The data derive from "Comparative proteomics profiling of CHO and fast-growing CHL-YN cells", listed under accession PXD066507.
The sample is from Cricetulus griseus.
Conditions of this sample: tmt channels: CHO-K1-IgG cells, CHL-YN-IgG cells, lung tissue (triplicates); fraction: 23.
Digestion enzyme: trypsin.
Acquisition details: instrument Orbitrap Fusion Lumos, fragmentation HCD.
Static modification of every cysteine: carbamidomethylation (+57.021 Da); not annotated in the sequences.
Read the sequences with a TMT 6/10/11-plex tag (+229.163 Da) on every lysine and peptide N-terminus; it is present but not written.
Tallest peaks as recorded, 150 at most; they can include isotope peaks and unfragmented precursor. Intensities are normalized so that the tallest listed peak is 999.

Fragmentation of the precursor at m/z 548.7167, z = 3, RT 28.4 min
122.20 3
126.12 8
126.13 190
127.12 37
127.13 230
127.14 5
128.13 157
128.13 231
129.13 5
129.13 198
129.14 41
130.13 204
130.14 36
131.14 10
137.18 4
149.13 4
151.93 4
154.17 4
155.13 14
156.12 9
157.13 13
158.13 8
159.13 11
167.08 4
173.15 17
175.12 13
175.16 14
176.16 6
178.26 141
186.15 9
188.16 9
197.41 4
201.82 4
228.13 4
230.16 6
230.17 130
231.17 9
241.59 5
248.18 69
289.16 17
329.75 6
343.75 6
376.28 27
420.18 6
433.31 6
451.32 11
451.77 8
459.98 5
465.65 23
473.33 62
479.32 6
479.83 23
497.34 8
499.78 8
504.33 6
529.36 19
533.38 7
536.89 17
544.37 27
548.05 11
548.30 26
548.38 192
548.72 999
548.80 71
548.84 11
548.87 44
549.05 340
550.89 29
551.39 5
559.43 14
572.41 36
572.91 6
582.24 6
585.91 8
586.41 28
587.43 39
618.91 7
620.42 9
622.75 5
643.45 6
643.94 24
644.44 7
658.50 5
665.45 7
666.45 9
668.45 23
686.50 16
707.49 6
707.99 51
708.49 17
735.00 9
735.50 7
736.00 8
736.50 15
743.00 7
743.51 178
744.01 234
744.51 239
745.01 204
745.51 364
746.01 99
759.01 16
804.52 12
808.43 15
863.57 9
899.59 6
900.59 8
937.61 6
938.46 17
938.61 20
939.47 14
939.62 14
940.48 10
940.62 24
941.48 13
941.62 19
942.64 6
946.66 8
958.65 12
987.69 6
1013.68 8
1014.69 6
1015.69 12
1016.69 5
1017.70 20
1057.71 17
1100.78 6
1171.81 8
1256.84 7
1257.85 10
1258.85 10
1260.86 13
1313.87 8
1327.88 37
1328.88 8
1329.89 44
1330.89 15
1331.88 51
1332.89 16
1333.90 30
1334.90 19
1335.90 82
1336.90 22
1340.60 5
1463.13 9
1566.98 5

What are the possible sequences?
KVGKAPK
Assignment confidence: 99%

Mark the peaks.
tag reporter	126.12
tag reporter	126.13
tag reporter	127.12
tag reporter	127.13
tag reporter	127.14
tag reporter	128.13
tag reporter	128.13
tag reporter	129.13
tag reporter	129.13
tag reporter	129.14
tag reporter	130.13
tag reporter	130.14
tag reporter	131.14
whole tag	230.17
whole tag+i	231.17
b2²⁺	343.75
y1	376.28
y4²⁺	451.32
y2	473.33
y5²⁺	479.83
y6²⁺	529.36
y3	544.37
prec³⁺	548.72
b4²⁺	550.89
b4²⁺+i	551.39
a1	559.43
b5²⁺	586.41
b1	587.43
a2	658.50
b2	686.50
y5	958.65
y6	1057.71
b4	1100.78
b5	1171.81

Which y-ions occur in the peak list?
y1, y2, y3, y4, y5 and y6.

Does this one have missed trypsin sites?
2; cleavage was missed after K1 and K4.

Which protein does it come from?
Large ribosomal subunit protein eL34 (I79_023163, G3IH79), residues 57 to 63; number of other genes with the same peptide: 5.

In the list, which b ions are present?
b1, b2, b4 and b5.